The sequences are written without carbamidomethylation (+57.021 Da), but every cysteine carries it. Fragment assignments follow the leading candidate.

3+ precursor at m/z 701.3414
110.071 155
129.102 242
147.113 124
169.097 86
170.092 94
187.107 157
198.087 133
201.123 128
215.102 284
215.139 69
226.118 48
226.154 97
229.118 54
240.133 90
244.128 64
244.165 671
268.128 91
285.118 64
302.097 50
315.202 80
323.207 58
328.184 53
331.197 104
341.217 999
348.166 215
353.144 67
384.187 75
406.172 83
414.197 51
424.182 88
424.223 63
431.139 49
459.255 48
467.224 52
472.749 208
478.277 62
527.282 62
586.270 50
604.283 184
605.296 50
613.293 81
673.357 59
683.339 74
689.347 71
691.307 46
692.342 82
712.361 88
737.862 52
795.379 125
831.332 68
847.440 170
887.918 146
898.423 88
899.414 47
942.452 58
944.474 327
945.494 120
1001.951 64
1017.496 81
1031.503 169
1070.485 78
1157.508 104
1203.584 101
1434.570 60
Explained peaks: y1 147.113, y2 244.165, y3 341.217, y4 478.277, y8 847.440, y8^2+ 424.223, y9^2+ 472.749, y14^2+ 737.862, y15^2+ 795.379, y17^2+ 887.918, b2 215.102, b3 328.184, y1-H2O 129.102, y2-H2O 226.154, y3-H2O 323.207, a2 187.107, internal-DL-CO 201.123, internal-DL 229.118, internal-N(deam)GE 302.097, internal-DLGQ 414.197, internal-N(deam)GEE 431.139, internal-PPNAS 467.224, internal-PPNASH 604.283, immonium H 110.071
Peptide candidates:
1. VDLGQN(deam)GEEKSPPNASHPPK (high, 98%)
Modifications: deamidation on N6
Matched intensity: 55%
Protein's organism: Homo sapiens
Observed mass: 2101.002 Da

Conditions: Species of origin: Homo sapiens. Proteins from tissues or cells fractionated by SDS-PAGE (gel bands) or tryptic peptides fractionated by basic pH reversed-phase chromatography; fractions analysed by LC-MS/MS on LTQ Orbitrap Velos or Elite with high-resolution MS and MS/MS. Sample details: clinical group: histologically normal; time: adult; material: CD8+ T cells; extract: basic reversed-phase peptide fractionation; method: basic reversed-phase fractionation, LTQ Orbitrap Elite; fraction: 17. Peptides were generated by digestion with trypsin. Precursors were fragmented using HCD.